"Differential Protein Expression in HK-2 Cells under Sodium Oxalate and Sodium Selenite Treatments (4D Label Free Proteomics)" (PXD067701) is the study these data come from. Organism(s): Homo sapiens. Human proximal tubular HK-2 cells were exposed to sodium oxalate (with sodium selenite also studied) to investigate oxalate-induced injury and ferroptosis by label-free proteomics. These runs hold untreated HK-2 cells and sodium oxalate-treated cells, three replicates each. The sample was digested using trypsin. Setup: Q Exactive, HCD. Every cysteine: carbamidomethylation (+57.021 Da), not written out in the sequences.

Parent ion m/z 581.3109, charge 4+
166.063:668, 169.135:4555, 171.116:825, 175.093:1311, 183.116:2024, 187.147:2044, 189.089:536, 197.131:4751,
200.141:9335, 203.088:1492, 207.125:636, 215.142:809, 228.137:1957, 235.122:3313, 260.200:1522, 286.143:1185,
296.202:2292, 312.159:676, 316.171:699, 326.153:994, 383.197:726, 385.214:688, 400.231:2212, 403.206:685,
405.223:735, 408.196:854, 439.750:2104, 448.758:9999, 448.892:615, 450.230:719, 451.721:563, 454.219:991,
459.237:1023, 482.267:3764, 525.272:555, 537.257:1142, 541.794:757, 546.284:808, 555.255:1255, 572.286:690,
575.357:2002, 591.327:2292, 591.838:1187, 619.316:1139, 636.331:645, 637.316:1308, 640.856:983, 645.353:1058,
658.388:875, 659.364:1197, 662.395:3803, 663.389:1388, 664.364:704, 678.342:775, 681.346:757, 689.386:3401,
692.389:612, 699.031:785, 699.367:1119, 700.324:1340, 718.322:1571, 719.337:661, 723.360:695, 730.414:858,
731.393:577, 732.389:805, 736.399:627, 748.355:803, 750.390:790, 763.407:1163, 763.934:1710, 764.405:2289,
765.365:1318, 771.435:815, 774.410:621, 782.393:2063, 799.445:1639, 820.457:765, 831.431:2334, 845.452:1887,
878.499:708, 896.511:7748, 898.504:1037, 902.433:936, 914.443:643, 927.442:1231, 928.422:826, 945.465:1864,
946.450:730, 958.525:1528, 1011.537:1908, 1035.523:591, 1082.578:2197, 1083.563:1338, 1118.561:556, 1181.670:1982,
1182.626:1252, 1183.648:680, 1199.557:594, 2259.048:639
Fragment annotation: 260.200 -> y_2 +IK | 575.357 -> y_5 +PFA | 662.395 -> y_6 +S | 799.445 -> y_7 +H | 400.231 -> y_7++ | 896.511 -> y_8 +P | 448.758 -> y_8++ | 1011.537 -> y_9 +D | 1082.578 -> y_10 +A | 541.794 -> y_10++ | 591.327 -> y_11++ +V | 640.856 -> y_12++ +V | 689.386 -> y_13++ +P | 636.331 -> y_17+++ | 699.031 -> y_19+++ +ST | 228.137 -> b_2 +NL | 681.346 -> b_6 | 782.393 -> b_7 +T | 945.465 -> b_8 +Y | 878.499 -> y_8-H2O | 439.750 -> y_8-H2O++ | 765.365 -> b_7-NH3 | 927.442 -> b_8-H2O | 928.422 -> b_8-NH3 | 914.443 -> b_17-NH3++ | 200.141 -> a_2 | 169.135 -> int. PV-CO | 171.116 -> int. VA | 189.089 -> int. ST | 197.131 -> int. PV | 207.125 -> int. PH-CO | 235.122 -> int. PH | 286.143 -> int. VAD | 296.202 -> int. PVV | 316.171 -> int. PFA | 383.197 -> int. VADP | 385.214 -> int. VVAD | 482.267 -> int. PVVAD | 637.316 -> int. PHSPFA | 699.367 -> y_19+++ M+1
Peptide call: NLSTHQTYPVVADPHSPFAIK [99%]
Matched intensity: 60%
Protein: Paired box protein Pax-8 (PAX8, Q06710)
Precursor neutral mass: 2321.214 Da
Order not fixed by the main ion series: N1-L2, S3-T4, H5-Q6, P17-A19, I20-K21